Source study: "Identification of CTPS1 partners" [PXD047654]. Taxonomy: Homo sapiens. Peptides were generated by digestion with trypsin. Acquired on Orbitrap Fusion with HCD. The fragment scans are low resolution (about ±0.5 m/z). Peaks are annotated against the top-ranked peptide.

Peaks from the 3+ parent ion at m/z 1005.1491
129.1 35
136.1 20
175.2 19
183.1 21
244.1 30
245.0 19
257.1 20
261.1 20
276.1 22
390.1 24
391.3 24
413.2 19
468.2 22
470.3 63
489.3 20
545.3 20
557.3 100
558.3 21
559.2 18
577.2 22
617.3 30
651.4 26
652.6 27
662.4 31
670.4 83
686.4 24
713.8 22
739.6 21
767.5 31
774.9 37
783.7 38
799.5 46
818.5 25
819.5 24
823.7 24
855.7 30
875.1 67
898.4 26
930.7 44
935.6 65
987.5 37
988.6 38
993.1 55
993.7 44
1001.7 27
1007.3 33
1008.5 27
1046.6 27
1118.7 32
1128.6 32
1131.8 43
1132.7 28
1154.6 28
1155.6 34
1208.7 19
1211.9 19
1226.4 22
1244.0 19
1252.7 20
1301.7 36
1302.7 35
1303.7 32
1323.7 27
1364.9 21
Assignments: {"b2": 129.1, "y1": 175.2, "y2": 276.1, "y3": 413.2, "b11²⁺": 468.2, "y4": 470.3, "y5": 557.3, "y5 13C": 558.3, "b14²⁺": 617.3, "b8-NH3 or y11²⁺": 651.4, "y6": 670.4, "b9": 767.5, "b17²⁺": 783.7, "y7": 799.5, "b19²⁺": 930.7, "b11": 935.6, "y9": 1007.3, "y9 13C": 1008.5, "b13": 1131.8, "b13 13C": 1132.7, "y10": 1154.6, "y11": 1301.7, "y11 13C": 1302.7}
First choice: AGGVGGLRVPAPVTMDSFFFGC(triox)ELSGHTR
P(correct): 85%
Competing matches: none
Formula: C131H201N37O41S2; Monoisotopic mass: 3012.4222 Da; Bonds covered: 16 of 28; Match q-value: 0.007; Protein match: Nucleoplasmin-3 (NPM3, O75607); Protein positions: 20-48; Observed mass: 3012.425 Da